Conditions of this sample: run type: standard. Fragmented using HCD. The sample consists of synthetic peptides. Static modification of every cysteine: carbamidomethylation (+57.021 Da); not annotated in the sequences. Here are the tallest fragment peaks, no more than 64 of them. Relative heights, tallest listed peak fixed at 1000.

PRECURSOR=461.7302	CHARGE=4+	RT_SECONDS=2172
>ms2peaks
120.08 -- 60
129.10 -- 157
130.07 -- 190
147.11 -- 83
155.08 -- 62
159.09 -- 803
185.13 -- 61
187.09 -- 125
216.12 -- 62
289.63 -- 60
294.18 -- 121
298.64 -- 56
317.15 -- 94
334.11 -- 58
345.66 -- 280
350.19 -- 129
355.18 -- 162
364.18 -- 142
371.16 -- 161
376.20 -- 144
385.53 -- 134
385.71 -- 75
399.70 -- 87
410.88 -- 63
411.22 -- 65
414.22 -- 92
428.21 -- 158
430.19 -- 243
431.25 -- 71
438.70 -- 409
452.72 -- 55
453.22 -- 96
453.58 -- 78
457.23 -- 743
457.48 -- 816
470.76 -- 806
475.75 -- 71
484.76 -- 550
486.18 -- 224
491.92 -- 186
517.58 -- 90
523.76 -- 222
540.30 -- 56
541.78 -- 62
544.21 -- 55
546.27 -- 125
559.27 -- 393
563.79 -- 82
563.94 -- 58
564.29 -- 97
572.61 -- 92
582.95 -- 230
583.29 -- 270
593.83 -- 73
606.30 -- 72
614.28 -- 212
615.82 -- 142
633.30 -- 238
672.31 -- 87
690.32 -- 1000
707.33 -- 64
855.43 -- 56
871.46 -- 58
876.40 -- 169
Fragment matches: immonium F at 120.08; y1-H2O at 129.10; y1 at 147.11; b2 at 155.08; immonium W at 159.09; int(LA) at 185.13; y3²⁺ at 216.12; y2 at 294.18; b6-H2O²⁺ at 298.64; y5²⁺ at 317.15; y6²⁺ at 345.66; b7-H2O²⁺ at 355.18; b7²⁺ at 364.18; b4 at 371.16; b8²⁺ at 399.70; y11³⁺ at 410.88; y11³⁺ M+1 at 411.22; y3-NH3 at 414.22; b9²⁺ at 428.21; y7-NH3²⁺ at 430.19; y7²⁺ at 438.70; y12³⁺ at 453.58; precursor-H2O⁴⁺ at 457.23; precursor-H2O⁴⁺ M+1 at 457.48; b10-H2O²⁺ at 475.75; b10²⁺ at 484.76; b5 at 486.18; y13³⁺ at 491.92; b15³⁺ at 517.58; y9²⁺ at 523.76; y4 at 546.27; y10²⁺ at 559.27; y15³⁺ at 563.94; y16³⁺ at 582.95; y16³⁺ M+1 at 583.29; b12²⁺ at 606.30; b6 at 614.28; y11²⁺ at 615.82; y5 at 633.30; y6-H2O at 672.31; y6 at 690.32; b14²⁺ at 707.33; b9 at 855.43; y7 at 876.40
Sequence: PGSEDKLAGLWGSDHFK
Assignment confidence: high
Not ruled out: none in contention
Calculated monoisotopic mass: 1842.8901 Da | Mass error: +0.9 ppm | Share of listed intensity explained: 79% | Bond coverage: 15 of 16 | Order not fixed by the main ion series: S3-E4